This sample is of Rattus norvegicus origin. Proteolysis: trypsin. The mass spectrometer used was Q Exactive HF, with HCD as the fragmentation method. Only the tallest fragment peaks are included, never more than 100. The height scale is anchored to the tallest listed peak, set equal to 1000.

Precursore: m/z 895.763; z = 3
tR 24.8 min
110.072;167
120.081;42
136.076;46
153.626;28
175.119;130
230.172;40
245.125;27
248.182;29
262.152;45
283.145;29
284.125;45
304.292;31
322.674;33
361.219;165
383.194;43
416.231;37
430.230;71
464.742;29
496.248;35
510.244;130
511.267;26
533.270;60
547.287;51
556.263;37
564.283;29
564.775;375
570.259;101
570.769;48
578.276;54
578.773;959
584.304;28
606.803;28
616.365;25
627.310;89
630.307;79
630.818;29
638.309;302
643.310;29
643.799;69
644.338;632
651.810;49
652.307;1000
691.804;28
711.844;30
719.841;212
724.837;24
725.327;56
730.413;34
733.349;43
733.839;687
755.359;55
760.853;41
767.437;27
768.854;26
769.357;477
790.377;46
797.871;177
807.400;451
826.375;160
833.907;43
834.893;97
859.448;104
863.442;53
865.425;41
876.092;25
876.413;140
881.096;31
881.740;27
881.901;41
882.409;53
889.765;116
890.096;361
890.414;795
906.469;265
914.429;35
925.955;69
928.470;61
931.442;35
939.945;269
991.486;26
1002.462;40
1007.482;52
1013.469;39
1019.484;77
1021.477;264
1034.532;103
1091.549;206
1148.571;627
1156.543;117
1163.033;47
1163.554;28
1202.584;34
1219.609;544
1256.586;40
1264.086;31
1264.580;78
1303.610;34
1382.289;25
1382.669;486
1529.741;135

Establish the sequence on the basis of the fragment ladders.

The precursor ion at m/z 895.763 carries charge 3+, so its neutral mass is 2684.267 Da.

y ladder from the C-terminus, baseline water + proton = 19.018:
y1 175.119: +156.101 = R
y2 262.152: +87.033 = S
y3 361.219: +99.067 = V
y ion 547.287: +186.068 = a gap that fits W, or A + D, or E + G (order open)
y ion 644.338: +97.051 = P
y ion 807.400: +163.062 = Y
y ion 906.469: +99.069 = V
y ion 1034.532: +128.063 = Q
y ion 1091.549: +57.017 = G
y ion 1148.571: +57.022 = G
y ion 1219.609: +71.038 = A
y ion 1382.669: +163.060 = Y
y ion 1529.741: +147.072 = F
Last y ion to MH+: 1155.53 = a gap, left open

The b-ion series, read from the N-terminus, with a start of 1.007 (one proton):
b ion 616.365: +615.358 = a gap, left open
b ion 730.413: +114.048 = N
b ion 859.448: +129.035 = E
b ion 1019.484: +160.036 = C(+57.02)
b ion 1156.543: +137.059 = H
b ion 1303.610: +147.067 = F

Putting the steps together: (615.358 Da)NEC[+57.0215]HFYAGGQVYP(186.068 Da)VSR. This is not a full sequence.

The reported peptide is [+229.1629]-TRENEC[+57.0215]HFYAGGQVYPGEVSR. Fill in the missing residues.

615.358 Da is [+229.1629]-TRE, whose residues add up to 615.354.
186.068 Da is GE, whose residues add up to 186.064.
Its calculated mass is 2684.260 Da, and the precursor gives 2684.267.

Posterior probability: 0.99
Identified fragments:
immonium H	110.07
immonium F	120.08
immonium Y	136.08
y1	175.12
cleaved tag	230.17
y2-NH3	245.13
y2	262.15
internal-PGE	284.13
y6(2+)	322.67
y3	361.22
internal-PGEV	383.19
b5(2+)	430.23
b6(2+)	510.24
y5	547.29
b7-NH3(2+)	570.26
b7(2+)	578.77
b3	616.37
y6-NH3	627.31
b8-NH3(2+)	643.80
y6	644.34
b8(2+)	652.31
b9-H2O(2+)	724.84
b9-NH3(2+)	725.33
b4	730.41
b9(2+)	733.84
b10-NH3(2+)	760.85
b10(2+)	769.36
y7-NH3	790.38
b11(2+)	797.87
y7	807.40
b12(2+)	826.38
y15(2+)	833.91
b5	859.45
b13-NH3(2+)	881.90
b13-NH3(2+)+i	882.41
precursor-H2O(3+)	889.77
precursor-NH3(3+)	890.10
b13(2+)	890.41
y8	906.47
b14(2+)	939.95
a6	991.49
b6-NH3	1002.46
b6	1019.48
b15(2+)	1021.48
y9	1034.53
y10	1091.55
y11	1148.57
b7	1156.54
b18(2+)	1163.03
y12-NH3	1202.58
y12	1219.61
b8	1303.61
y13	1382.67
y14	1529.74